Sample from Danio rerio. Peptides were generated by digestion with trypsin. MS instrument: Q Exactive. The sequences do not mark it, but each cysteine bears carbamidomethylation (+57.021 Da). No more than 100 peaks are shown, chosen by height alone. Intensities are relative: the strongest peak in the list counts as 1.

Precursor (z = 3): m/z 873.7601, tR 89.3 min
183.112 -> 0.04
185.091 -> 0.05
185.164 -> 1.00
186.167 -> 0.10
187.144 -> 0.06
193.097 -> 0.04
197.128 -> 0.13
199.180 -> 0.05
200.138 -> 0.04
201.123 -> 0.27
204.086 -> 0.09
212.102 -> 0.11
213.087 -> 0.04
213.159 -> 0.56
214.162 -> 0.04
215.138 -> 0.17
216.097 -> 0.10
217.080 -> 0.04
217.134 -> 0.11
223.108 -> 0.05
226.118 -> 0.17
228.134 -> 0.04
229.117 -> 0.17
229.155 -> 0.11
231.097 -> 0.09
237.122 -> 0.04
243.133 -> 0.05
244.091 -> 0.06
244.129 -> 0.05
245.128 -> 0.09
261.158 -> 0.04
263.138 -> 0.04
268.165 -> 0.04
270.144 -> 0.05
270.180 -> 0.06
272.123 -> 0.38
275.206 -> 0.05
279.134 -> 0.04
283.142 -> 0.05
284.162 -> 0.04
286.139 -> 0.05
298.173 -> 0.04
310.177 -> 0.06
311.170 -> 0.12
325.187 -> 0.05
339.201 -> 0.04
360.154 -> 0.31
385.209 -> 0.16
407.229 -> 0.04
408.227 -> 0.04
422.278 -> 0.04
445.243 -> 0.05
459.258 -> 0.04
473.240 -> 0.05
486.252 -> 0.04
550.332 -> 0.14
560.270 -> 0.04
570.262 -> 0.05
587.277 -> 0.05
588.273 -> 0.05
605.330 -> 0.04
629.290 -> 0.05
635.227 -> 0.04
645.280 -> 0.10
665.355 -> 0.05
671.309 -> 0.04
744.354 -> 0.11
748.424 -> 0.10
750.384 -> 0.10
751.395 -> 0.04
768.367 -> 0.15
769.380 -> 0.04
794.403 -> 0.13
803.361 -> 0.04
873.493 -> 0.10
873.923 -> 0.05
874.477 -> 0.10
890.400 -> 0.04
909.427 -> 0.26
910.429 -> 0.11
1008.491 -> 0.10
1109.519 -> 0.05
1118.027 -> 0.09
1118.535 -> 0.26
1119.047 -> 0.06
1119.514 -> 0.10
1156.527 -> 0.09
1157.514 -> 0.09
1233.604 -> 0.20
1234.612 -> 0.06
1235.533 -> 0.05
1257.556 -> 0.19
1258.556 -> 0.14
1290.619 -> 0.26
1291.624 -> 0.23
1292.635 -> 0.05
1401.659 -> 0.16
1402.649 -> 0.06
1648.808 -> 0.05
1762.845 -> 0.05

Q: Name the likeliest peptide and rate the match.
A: IVGDPFDLNTEQGPQVDEDQFKK
Reliability: 99%

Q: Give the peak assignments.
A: 275.206: y2 | 422.278: y3 | 550.332: y4 | 665.355: y5 | 794.403: y6 | 909.427: y7 | 1008.491: y8 | 1233.604: y10 | 1290.619: y11 | 1118.027: y19 2+ | 213.159: b2 | 270.180: b3 | 385.209: b4 | 744.354: b7 | 1118.535: y9-H2O | 1119.514: y9-NH3 | 560.270: y9-NH3 2+ | 1401.659: y12-NH3 | 1109.519: y19-NH3 2+ | 185.164: a2 | 185.091: internal DP-CO | 200.138: internal LN-CO | 201.123: internal DL-CO | 213.087: internal DP | 216.097: internal NT | 217.134: internal PF-CO | 226.118: internal PQ | 228.134: internal LN | 229.117: internal DL | 231.097: internal TE | 244.091: internal DQ | 245.128: internal PF | 272.123: internal VGD | 325.187: internal PQV | 360.154: internal DPF | 473.240: internal PFDL | 587.277: internal PFDLN | 186.167: a2 isotope | 214.162: b2 isotope | 910.429: y7 isotope | 1234.612: y10 isotope | 1291.624: y11 isotope | 1292.635: y11 2nd isotope

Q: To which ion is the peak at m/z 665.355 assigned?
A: The ion observed at m/z 665.355 is y5. It represents the last 5 residues (DQFKK), charge 1+.